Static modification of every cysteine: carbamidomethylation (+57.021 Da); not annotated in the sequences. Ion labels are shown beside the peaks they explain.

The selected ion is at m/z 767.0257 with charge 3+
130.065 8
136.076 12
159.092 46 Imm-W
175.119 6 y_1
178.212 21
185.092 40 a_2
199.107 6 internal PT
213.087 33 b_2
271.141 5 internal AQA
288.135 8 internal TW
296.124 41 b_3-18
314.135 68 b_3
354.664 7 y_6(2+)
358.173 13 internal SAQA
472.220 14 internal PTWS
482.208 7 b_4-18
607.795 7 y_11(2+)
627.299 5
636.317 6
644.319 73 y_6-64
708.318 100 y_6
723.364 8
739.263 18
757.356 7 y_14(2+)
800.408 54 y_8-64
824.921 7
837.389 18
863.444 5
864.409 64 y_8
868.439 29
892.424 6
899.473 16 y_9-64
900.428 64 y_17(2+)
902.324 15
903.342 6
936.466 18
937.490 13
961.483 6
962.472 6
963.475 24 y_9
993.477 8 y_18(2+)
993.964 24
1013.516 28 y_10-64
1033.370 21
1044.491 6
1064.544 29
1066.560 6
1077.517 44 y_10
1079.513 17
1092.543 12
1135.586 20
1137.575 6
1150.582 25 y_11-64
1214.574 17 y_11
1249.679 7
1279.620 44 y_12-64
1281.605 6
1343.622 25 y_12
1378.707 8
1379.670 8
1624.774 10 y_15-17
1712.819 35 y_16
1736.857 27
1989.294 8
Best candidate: DPTWSAQAVEHNVGVPM(+15.99)MGTR (50%); DPTWSAQAVEHNVGVPMM(+15.99)GTR (50%)
Species: Trichoplusia ni
Measured neutral mass: 2298.055 Da

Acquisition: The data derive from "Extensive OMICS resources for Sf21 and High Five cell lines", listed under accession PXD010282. Species listed for the study: Spodoptera frugiperda and Trichoplusia ni. Recorded for this sample: strain: High Five; material: cells; extract: tryptic peptides, high pH reversed-phase prefractionated; method: MaxQuant Andromeda peak list, HCD FTMS. Protein cleavage by trypsin. Charge deconvolution was applied to those fragments whose charge was readable.